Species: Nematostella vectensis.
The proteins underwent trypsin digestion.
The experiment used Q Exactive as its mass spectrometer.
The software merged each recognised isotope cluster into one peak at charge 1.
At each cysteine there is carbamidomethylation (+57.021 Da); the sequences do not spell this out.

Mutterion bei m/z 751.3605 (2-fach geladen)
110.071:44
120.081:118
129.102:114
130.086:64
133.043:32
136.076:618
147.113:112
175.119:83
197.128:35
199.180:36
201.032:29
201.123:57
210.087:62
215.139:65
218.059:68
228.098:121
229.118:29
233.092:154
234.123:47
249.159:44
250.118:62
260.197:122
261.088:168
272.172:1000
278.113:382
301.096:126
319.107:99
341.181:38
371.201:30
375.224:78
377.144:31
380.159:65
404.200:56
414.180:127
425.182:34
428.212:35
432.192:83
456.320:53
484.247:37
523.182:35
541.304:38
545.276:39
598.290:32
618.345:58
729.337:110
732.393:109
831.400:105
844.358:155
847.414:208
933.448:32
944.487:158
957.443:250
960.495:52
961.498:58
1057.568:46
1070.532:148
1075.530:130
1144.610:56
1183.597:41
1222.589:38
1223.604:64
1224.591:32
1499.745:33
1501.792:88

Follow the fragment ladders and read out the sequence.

Since the precursor at m/z 751.3605 has charge 2+, its neutral mass is 1500.706 Da.

The y ladder begins at 19.018 (water plus a proton) and is read from the C-terminus:
y1 175.119: +156.101 = R
y2 272.172: +97.053 = P
y4 484.247: +212.075 = a gap (could be D + P, in either order)
y5 598.290: +114.043 = N
y6 729.337: +131.047 = M
y7 844.358: +115.021 = D
y8 957.443: +113.085 = L/I
y9 1070.532: +113.089 = L/I
y10 1183.597: +113.065 = L/I
Between the last y ion and the whole peptide (MH+): 318.12 = an open gap

In the b series, reading runs from the N-terminus and begins at a proton (1.007):
b2 218.059: +217.052 = a gap (could be C(+57.02) + G, in either order)
b3 319.107: +101.048 = T
b4 432.192: +113.085 = L/I
b5 545.276: +113.084 = L/I

These steps get as far as [217.052 Da]TLLLDMN[212.075 Da]PR, leaving the gaps open. L = Leu or Ile.

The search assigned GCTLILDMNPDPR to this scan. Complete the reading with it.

217.052 Da is GC[Carbamidomethyl], whose residues add up to 217.052.
212.075 Da is PD, whose residues add up to 212.080.
Its calculated mass is 1500.706 Da, and the precursor gives 1500.706.

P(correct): 0.99
Marked peaks:
175.119 y1
272.172 y2
484.247 y4
598.290 y5
729.337 y6
844.358 y7
957.443 y8
1070.532 y9
1183.597 y10
218.059 b2
319.107 b3
432.192 b4
545.276 b5
301.096 b3-H2O
414.180 b4-H2O
133.043 C(cam) immonium